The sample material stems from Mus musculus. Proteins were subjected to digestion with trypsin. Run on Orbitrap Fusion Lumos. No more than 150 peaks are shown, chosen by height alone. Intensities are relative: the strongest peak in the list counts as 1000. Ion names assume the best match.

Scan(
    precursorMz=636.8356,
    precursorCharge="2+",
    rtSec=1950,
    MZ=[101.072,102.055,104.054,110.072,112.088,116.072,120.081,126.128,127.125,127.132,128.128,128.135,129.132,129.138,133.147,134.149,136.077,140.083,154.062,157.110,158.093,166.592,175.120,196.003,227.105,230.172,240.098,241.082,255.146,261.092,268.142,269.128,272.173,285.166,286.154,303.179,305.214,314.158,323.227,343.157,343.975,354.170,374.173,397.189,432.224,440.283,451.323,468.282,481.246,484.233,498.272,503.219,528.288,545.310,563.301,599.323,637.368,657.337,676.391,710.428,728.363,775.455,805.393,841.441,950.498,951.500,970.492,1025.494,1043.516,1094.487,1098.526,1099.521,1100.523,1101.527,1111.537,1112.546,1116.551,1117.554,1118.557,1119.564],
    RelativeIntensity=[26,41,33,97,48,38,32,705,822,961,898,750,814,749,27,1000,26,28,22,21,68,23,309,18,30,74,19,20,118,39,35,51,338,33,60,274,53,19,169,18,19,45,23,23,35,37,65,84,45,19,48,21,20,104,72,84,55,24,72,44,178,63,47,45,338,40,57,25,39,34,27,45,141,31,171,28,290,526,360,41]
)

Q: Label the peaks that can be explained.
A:
- y1 +R, 175.120
- y2 +Q, 303.179
- y3 +E, 432.224
- y4 +L, 545.310
- y6 +ME, 805.393
- b1 +(tmtpro)-Y, 468.282
- b2 +M, 599.323
- b3 +E, 728.363
- b4 +L, 841.441
- b5 +E, 970.492
- y1-H2O, 157.110
- y1-NH3, 158.093
- y2-H2O, 285.166
- y2-NH3, 286.154
- y4-NH3, 528.288
- a1, 440.283
- MEL internal, 374.173
- MELE internal, 503.219
- Q immonium, 101.072
- E immonium, 102.055
- M immonium, 104.054
- R-NH3 immonium, 112.088
- Y immonium, 136.077
- cleaved tag, 305.214
- tag reporter, 126.128
- tag reporter, 127.125
- tag reporter, 127.132
- tag reporter, 128.128
- tag reporter, 128.135
- tag reporter, 129.132
- tag reporter, 129.138
- tag reporter, 133.147
- tag reporter, 134.149

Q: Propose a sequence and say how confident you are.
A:
  (tmtpro)-YMELEQR, confident